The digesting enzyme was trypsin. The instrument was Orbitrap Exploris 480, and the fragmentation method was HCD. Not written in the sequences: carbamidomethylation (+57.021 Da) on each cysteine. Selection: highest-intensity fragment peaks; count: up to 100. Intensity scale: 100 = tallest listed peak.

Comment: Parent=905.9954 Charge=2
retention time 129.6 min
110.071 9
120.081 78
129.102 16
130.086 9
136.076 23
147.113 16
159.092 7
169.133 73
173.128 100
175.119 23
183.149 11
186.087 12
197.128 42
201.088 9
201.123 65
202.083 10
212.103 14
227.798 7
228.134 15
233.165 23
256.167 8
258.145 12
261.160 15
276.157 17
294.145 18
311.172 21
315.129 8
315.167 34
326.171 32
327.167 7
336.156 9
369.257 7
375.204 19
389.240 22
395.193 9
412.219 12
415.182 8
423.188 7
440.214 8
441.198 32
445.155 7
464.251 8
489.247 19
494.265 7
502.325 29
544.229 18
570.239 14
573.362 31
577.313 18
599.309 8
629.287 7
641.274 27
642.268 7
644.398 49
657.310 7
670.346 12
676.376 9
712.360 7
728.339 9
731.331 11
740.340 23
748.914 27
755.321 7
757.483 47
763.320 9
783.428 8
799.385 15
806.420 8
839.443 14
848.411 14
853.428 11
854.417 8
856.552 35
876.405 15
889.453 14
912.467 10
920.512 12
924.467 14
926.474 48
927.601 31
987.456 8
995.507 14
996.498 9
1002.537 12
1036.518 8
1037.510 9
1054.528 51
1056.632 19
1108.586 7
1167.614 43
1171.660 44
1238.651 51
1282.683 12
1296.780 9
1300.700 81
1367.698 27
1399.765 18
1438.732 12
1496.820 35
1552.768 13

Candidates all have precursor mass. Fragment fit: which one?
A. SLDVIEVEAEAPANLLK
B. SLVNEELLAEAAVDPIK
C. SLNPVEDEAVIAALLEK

C.

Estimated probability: 99%
Peak assignments: 173.13 -> a2, 1300.70 -> y12, 201.12 -> b2, 644.40 -> y6, 757.48 -> y7, 1171.66 -> y11, 856.55 -> y8, 1496.82 -> y14, 315.17 -> b3, 441.20 -> internal-PVED, 326.17 -> internal-PVE, 573.36 -> y5, 502.33 -> y4, 641.27 -> internal-PVEDEA, 748.91 -> y14(2+), 389.24 -> y3, 311.17 -> internal-NPV, 1056.63 -> y10, 1399.77 -> y13, 276.16 -> y2, 147.11 -> y1, 129.10 -> y1-18, 570.24 -> internal-PVEDE, 258.15 -> y2-18, 1282.68 -> y12-18, 412.22 -> b4, 395.19 -> b4-17, 130.09 -> y1-17, 415.18 -> internal-DEAV, 440.21 -> internal-NPVE, 256.17 -> internal-IAA, 445.16 -> internal-EDEA, 494.27 -> b5-17